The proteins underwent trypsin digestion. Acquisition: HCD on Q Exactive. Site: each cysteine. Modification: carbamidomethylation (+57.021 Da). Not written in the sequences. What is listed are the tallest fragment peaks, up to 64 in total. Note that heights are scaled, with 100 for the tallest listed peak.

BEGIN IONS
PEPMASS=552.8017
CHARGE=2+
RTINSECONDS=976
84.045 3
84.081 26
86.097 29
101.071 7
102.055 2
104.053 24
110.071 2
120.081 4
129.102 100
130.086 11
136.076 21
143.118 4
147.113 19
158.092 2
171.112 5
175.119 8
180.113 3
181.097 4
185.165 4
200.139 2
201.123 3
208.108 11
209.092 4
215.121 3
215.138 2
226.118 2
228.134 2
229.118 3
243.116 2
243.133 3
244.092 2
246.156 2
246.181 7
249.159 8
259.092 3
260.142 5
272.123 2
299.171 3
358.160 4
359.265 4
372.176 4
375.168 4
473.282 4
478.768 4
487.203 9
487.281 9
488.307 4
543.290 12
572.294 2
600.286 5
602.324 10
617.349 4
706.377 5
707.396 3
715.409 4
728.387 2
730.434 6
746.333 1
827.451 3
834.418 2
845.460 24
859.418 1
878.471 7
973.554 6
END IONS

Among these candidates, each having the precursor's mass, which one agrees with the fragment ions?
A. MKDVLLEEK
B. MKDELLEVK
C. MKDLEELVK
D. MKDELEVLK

Final answer: C, MKDLEELVK. Matching the b and y ions to the spectrum gives 7 for A, 10 for B, 13 for C and 10 for D.

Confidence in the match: high
Marked peaks:
| m/z | ion |
|---|---|
| 147.113 | y1 |
| 246.181 | y2 |
| 359.265 | y3 |
| 488.307 | y4 |
| 617.349 | y5 |
| 730.434 | y6 |
| 845.460 | y7 |
| 973.554 | y8 |
| 487.281 | y8++ |
| 260.142 | b2 |
| 375.168 | b3 |
| 746.333 | b6 |
| 859.418 | b7 |
| 129.102 | y1-H2O |
| 130.086 | y1-NH3 |
| 827.451 | y7-H2O |
| 478.768 | y8-NH3++ |
| 243.116 | b2-NH3 |
| 358.160 | int(DLE) |
| 372.176 | int(LEE) |
| 487.203 | int(DLEE) |
| 84.045 | immonium E-H2O |
| 84.081 | immonium K-NH3 |
| 86.097 | immonium L/I |
| 102.055 | immonium E |
| 104.053 | immonium M |